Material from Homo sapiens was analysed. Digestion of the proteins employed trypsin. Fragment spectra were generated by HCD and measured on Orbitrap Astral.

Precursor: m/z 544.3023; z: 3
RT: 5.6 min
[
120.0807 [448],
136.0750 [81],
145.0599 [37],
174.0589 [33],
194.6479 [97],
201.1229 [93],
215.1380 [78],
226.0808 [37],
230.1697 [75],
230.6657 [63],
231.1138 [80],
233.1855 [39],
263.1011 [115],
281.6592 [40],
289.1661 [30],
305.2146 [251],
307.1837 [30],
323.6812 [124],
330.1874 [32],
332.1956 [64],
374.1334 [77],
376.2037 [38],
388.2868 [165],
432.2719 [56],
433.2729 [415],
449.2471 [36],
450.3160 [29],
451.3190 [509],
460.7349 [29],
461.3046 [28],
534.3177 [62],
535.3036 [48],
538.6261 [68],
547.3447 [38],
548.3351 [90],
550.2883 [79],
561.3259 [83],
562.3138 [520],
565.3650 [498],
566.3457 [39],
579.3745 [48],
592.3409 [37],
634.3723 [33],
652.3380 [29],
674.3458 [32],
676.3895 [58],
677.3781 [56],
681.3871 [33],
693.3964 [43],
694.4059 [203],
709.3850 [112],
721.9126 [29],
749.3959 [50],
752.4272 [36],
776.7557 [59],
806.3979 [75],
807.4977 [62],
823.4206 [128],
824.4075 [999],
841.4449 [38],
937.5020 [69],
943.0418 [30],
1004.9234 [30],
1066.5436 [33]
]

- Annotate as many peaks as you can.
  451.3190 → y1 +K(tmtpro)
565.3650 → y2 +N
694.4059 → y3 +E
807.4977 → y4 +L
535.3036 → y6(2+) +FD
433.2729 → b1 +(tmtpro)-Q
562.3138 → b2 +E
709.3850 → b3 +F
824.4075 → b4 +D
937.5020 → b5 +L
1066.5436 → b6 +E
548.3351 → y2-17
676.3895 → y3-18
677.3781 → y3-17
806.3979 → b4-18
534.3177 → a2
681.3871 → a3
538.6261 → precursor-17(3+)
263.1011 → int. FD
120.0807 → immonium F
305.2146 → tag ion

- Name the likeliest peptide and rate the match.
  {"(tmtpro)-QEFDLENK(tmtpro)": "99%"}

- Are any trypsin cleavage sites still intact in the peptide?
  Zero missed sites.

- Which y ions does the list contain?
  y1, y2, y3, y4 and y6.